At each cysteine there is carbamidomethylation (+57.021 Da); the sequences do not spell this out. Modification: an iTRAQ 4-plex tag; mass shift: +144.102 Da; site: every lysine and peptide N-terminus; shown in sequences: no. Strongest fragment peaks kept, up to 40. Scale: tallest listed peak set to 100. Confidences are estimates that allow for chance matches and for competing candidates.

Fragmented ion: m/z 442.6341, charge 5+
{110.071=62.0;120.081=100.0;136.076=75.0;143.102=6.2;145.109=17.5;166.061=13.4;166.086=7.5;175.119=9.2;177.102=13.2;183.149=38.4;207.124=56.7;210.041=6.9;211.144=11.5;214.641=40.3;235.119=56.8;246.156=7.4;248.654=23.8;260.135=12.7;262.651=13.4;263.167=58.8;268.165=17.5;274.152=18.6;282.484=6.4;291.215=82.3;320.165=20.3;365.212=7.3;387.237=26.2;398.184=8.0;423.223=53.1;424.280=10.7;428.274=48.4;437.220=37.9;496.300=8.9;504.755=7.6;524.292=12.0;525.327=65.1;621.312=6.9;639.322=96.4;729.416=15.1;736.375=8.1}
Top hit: ELHDPHYFSPIGFPHK
Assignment confidence: 99%
Alternatives: n/a
Modified residues: only the fixed ones; Error: -0.8 ppm; Explained intensity: 86%; Bond coverage: 10 of 15; Measured neutral mass: 2208.134 Da; Order not fixed by the main ion series: Y7-I11, G12-F13
Annotated peaks: 110.071: H immonium | 120.081: F immonium | 136.076: Y immonium | 145.109: tag ion | 183.149: int. PI-CO | 207.124: int. PH-CO | 211.144: int. PI | 214.641: y2²⁺ | 235.119: int. PH | 246.156: a1 | 262.651: b3²⁺ | 263.167: y3²⁺ | 268.165: int. PIG | 274.152: b1 | 291.215: y1 | 320.165: b4²⁺ | 365.212: y5²⁺ | 387.237: b2 | 398.184: int. PHY | 428.274: y2 | 437.220: b6²⁺ | 496.300: a3 | 524.292: b3 | 525.327: y3 | 621.312: b4-H2O | 639.322: b4 | 729.416: y5 | 736.375: b5

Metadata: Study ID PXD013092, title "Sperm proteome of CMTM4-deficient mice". The sample was obtained from Mus musculus. Sample conditions: material: sperm; itraq mix: Cmtm4 knockout and wild type. Digestion protease: trypsin. For these measurements the instrument was Q Exactive.